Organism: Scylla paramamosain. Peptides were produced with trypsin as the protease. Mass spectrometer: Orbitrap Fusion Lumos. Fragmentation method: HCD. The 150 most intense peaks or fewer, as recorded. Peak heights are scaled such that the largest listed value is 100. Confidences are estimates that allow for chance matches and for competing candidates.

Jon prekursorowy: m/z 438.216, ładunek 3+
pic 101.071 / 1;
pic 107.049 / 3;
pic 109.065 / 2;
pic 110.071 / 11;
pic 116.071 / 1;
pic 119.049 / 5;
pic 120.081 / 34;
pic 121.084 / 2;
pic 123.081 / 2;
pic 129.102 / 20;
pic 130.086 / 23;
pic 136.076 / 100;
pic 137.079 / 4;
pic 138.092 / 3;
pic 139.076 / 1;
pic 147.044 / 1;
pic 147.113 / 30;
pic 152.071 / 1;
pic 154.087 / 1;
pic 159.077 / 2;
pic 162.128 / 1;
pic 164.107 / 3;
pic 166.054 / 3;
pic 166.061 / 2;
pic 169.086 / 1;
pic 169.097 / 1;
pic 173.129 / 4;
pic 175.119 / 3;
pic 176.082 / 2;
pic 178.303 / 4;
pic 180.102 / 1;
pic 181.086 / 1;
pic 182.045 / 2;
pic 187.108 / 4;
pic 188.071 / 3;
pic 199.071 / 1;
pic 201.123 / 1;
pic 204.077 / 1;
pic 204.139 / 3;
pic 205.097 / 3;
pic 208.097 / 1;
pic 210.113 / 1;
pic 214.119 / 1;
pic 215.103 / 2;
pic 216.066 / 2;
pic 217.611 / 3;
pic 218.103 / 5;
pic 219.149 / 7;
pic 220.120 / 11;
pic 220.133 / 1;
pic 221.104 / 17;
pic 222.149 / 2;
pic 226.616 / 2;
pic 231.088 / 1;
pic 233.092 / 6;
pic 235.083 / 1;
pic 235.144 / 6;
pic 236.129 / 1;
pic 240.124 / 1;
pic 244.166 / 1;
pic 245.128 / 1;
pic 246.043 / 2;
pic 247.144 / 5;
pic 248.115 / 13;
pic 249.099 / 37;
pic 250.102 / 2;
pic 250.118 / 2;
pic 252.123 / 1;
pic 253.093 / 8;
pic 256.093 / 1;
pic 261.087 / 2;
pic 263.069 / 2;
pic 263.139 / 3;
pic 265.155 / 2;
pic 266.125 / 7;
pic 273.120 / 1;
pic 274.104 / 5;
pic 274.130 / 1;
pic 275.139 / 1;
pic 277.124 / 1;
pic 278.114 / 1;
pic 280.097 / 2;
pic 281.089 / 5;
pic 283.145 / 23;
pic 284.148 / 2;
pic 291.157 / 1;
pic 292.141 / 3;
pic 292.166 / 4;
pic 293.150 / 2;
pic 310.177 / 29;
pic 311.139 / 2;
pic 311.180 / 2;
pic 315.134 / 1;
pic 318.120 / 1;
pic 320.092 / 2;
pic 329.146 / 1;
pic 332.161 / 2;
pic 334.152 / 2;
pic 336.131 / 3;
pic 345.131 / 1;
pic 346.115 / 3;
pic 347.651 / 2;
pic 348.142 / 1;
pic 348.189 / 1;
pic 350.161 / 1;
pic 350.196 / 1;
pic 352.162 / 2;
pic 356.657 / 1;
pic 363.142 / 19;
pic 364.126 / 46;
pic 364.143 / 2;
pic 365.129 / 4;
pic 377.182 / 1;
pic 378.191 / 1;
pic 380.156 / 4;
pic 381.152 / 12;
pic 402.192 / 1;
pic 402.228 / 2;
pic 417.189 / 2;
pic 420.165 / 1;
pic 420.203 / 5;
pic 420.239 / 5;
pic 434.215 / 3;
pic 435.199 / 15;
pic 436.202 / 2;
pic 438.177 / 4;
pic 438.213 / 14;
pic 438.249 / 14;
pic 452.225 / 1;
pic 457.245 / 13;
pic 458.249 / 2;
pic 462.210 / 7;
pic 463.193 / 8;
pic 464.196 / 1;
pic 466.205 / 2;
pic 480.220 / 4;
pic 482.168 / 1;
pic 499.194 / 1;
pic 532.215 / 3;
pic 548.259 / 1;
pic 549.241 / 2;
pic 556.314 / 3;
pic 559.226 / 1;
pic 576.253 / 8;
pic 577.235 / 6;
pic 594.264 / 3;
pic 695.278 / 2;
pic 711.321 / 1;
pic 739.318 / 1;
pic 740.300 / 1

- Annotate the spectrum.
    147.11 y1
  310.18 y2
  457.25 y3
  556.31 y4
  266.13 b2
  381.15 b3
  480.22 b4
  594.26 b5
  129.10 y1-H2O
  130.09 y1-NH3
  292.17 y2-H2O
  293.15 y2-NH3
  248.12 b2-H2O
  249.10 b2-NH3
  363.14 b3-H2O
  364.13 b3-NH3
  462.21 b4-H2O
  463.19 b4-NH3
  576.25 b5-H2O
  577.24 b5-NH3
  739.32 b6-H2O
  740.30 b6-NH3
  101.07 a1
  452.23 a4
  438.21 p^3
  187.11 internal DV-CO
  214.12 internal VN
  215.10 internal DV
  219.15 internal VF-CO
  235.14 internal YV-CO
  247.14 internal VF
  250.12 internal NY-CO
  253.09 internal HD
  263.14 internal YV
  278.11 internal NY
  283.15 internal FY-CO
  311.14 internal FY
  329.15 internal DVN
  352.16 internal HDV
  377.18 internal VNY
  466.21 internal HDVN
  110.07 immonium H
  120.08 immonium F
  136.08 immonium Y
  121.08 immonium F isotope
  137.08 immonium Y isotope
  250.10 b2-NH3 isotope
  284.15 internal FY-CO isotope
  311.18 y2 isotope
  364.14 b3-H2O isotope
  365.13 b3-NH3 isotope
  458.25 y3 isotope
  464.20 b4-NH3 isotope

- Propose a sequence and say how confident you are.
  QHDVNYVFYK (near certain)

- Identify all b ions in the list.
  b2, b3, b4 and b5.

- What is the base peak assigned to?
  The peak at m/z 136.076 is assigned to immonium Y, which represents the immonium ion of tyrosine.

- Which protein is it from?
  Cryptocyanin (O3P69_003805, A0AAW0UDB6), residues 35 to 44.